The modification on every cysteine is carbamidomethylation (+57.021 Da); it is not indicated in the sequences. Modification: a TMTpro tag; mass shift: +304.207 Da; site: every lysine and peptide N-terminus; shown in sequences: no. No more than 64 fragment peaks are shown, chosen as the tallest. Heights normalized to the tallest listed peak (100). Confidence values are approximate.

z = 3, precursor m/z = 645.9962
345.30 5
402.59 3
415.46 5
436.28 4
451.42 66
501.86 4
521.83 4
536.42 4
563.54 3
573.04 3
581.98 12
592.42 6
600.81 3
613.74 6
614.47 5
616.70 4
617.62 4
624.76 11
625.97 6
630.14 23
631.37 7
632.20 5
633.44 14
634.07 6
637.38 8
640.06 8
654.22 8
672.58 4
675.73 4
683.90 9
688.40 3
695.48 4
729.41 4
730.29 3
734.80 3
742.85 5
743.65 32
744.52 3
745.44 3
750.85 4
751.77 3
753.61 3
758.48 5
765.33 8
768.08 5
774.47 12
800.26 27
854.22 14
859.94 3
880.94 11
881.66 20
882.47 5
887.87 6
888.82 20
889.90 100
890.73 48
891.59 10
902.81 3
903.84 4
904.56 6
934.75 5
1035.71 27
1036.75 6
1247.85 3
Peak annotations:
  451.42 y3
  743.65 b10++
  800.26 b11++
  1035.71 y8
  881.66 b12++
  581.98 b7++
  774.47 y6
  624.76 y10++
  640.06 precursor-H2O+++
  1036.75 y8 M+1
  934.75 y7
  501.86 b6++
  672.58 b3-NH3
  436.28 b1
  1247.85 y10
Sequence: MPRPDTCPPELYR [98%]
Modified residues: only the fixed ones; Molecular formula: C78[13C]7H135N21[15N]2O24S2; Bonds covered: 8 of 12; Protein's organism: Homo sapiens; Measured neutral mass: 1934.967 Da; Stretches of unproven order: P2-R3, P4-D5, P8-E10

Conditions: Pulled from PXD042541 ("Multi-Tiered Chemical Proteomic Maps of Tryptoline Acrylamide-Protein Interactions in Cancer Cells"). The material is from Homo sapiens. The enzyme used for digestion was trypsin. The peptide ions were fragmented by CID. The fragment scans are low resolution (about ±0.5 m/z).